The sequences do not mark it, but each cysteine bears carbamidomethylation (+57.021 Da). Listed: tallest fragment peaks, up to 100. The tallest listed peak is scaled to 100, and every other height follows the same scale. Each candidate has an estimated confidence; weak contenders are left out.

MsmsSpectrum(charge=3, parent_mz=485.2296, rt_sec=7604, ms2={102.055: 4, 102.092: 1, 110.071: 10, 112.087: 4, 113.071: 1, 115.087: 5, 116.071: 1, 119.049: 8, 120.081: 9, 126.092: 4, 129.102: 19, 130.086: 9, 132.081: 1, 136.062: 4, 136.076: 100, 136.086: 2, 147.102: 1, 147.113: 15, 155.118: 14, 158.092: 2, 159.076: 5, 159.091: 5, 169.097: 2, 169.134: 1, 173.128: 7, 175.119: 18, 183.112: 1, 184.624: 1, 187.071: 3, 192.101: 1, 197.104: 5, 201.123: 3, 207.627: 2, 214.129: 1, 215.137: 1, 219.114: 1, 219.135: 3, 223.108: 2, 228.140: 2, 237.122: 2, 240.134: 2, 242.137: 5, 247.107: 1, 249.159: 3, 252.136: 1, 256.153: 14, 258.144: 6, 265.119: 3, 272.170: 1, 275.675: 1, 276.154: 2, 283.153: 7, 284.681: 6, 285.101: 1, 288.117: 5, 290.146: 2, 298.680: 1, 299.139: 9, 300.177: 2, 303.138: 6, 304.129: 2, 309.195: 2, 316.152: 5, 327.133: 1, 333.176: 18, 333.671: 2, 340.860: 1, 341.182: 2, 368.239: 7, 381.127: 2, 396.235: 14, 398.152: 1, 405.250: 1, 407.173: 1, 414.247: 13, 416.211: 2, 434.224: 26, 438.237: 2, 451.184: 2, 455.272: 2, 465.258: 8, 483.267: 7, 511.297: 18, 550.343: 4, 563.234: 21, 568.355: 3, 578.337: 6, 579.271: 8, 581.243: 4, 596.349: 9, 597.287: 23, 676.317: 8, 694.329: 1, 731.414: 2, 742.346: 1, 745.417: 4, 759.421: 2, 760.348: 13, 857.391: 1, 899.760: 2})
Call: GRS(ph)ISLYYTGEK
Conf.: 95%
Next best: none close
Elemental formula: C61H97N16O23P | Monoisotopic mass: 1452.6650 Da | Bonds covered: 9 of 11 | Neutral mass: 1452.667 Da
Annotation: 102.055 is imm. E; 112.087 is imm. R-17; 129.102 is y1-18; 130.086 is y1-17; 136.076 is imm. Y; 147.113 is y1; 159.076 is TG internal; 173.128 is IS-28 internal; 183.112 is IS-18 internal; 187.071 is GE internal; 197.104 is b2-17; 201.123 is IS internal; 214.129 is b2; 237.122 is YT-28 internal; 242.137 is b5-98^2; 247.107 is YT-18 internal; 258.144 is y2-18; 265.119 is YT internal; 276.154 is y2; 283.153 is b3-98; 288.117 is TGE internal; 298.680 is b6-98^2; 299.139 is YY-28 internal; 316.152 is y3-17; 327.133 is YY internal; 333.176 is y3; 381.127 is b3; 396.235 is b4-98; 416.211 is y4-18; 434.224 is y4; 451.184 is YTGE internal; 483.267 is b5-98; 563.234 is b5-18; 579.271 is y5-18; 581.243 is b5; 596.349 is b6-98; 597.287 is y5; 676.317 is b6-18; 694.329 is b6; 742.346 is y6-18; 759.421 is b7-98; 760.348 is y6; 857.391 is b7

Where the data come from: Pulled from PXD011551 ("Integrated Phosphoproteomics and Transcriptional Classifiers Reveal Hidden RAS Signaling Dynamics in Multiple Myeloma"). Biological source: Homo sapiens. Sample details: health: multiple myeloma; strain: AMO-1; extract: phosphopeptide enrichment (Fe3+-IMAC). Protease used: trypsin. Fragmentation was carried out by HCD, with Q Exactive Plus as the instrument.